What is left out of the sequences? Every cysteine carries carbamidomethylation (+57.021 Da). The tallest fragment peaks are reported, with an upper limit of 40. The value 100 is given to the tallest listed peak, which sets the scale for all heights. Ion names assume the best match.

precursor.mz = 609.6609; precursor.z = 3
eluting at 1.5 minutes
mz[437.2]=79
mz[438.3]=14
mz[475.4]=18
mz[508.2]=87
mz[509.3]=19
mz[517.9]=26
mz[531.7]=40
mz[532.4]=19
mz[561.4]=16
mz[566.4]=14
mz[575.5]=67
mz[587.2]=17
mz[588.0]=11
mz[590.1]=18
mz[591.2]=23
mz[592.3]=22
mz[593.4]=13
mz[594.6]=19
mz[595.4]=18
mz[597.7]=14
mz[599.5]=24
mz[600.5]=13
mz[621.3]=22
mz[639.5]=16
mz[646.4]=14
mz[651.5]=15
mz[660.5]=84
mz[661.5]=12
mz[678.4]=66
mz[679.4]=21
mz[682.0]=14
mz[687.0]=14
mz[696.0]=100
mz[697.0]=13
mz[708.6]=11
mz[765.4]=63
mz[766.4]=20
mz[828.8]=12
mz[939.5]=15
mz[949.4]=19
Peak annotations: 437.2 (y(3)); 438.3 (y(3) isotope); 475.4 (b(10)++); 508.2 (y(4)); 509.3 (y(4) isotope); 531.7 (b(11)++); 566.4 (b(12)-H2O++); 575.5 (b(12)++); 621.3 (y(5)); 651.5 (b(14)-H2O++); 660.5 (b(14)++); 678.4 (y(6)); 679.4 (y(6) isotope); 687.0 (b(15)-H2O++); 696.0 (b(15)++); 765.4 (y(7)); 766.4 (y(7) isotope); 828.8 (y(16)++); 949.4 (b(10))
Top hit: GIGLTHALADISGLAFDR
Reliability: 90%
Mods: none
Precursor mass error: -4.3 ppm
Matched intensity: 69%
Residues whose order the peaks leave open: G1-I2, G3-D10, F16-R18

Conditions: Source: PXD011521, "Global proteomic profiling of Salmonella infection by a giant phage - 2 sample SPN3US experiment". Enzyme used for proteolysis: trypsin. The mass spectrometer was LTQ Orbitrap Velos. Fragment tolerance: 0.5 m/z.